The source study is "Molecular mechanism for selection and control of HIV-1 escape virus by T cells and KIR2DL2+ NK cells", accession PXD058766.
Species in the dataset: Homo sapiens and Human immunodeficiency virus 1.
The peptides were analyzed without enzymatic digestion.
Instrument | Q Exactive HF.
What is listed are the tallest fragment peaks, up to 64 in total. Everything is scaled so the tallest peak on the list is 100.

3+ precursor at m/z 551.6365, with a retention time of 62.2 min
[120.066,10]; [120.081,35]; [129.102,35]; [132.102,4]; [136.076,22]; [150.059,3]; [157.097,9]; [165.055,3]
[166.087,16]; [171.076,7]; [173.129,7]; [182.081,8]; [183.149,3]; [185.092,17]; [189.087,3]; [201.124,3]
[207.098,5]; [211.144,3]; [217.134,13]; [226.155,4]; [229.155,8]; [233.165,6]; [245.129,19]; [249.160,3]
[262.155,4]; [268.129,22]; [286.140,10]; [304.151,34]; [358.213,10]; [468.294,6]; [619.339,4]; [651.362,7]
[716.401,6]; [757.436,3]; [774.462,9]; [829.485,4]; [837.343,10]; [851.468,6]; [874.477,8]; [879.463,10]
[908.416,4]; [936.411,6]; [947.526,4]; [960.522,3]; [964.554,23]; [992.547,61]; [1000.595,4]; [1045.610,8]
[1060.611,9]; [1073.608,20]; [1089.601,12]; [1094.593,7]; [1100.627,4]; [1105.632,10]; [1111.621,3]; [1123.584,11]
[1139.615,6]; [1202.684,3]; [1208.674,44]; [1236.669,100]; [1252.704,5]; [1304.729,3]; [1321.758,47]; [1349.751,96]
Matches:
  FRKFHYLPFLPST	0.99
Modifications: none | Elemental formula: C83H117N19O17 | Precursor mass error: +0.1 ppm | Observed mass: 1651.888 Da
Fragment annotation:
[120.066,10] "y1"; [120.081,35] "immonium F"; [129.102,35] "?"; [132.102,4] "?"; [136.076,22] "immonium Y"; [150.059,3] "?"; [157.097,9] "internal PS-28"; [165.055,3] "?"
[166.087,16] "?"; [171.076,7] "?"; [173.129,7] "?"; [182.081,8] "?"; [183.149,3] "internal LP-28"; [185.092,17] "internal PS"; [189.087,3] "y2-18"; [201.124,3] "?"
[207.098,5] "y2"; [211.144,3] "internal LP"; [217.134,13] "internal PF-28"; [226.155,4] "?"; [229.155,8] "?"; [233.165,6] "?"; [245.129,19] "internal PF"; [249.160,3] "?"
[262.155,4] "?"; [268.129,22] "?"; [286.140,10] "y3-18"; [304.151,34] "y3"; [358.213,10] "internal LPF"; [468.294,6] "?"; [619.339,4] "?"; [651.362,7] "?"
[716.401,6] "b5"; [757.436,3] "?"; [774.462,9] "?"; [829.485,4] "?"; [837.343,10] "?"; [851.468,6] "a6"; [874.477,8] "?"; [879.463,10] "b6"
[908.416,4] "?"; [936.411,6] "?"; [947.526,4] "?"; [960.522,3] "?"; [964.554,23] "a7"; [992.547,61] "b7"; [1000.595,4] "?"; [1045.610,8] "?"
[1060.611,9] "?"; [1073.608,20] "?"; [1089.601,12] "b8"; [1094.593,7] "?"; [1100.627,4] "?"; [1105.632,10] "?"; [1111.621,3] "?"; [1123.584,11] "?"
[1139.615,6] "?"; [1202.684,3] "?"; [1208.674,44] "a9"; [1236.669,100] "b9"; [1252.704,5] "?"; [1304.729,3] "?"; [1321.758,47] "a10"; [1349.751,96] "b10"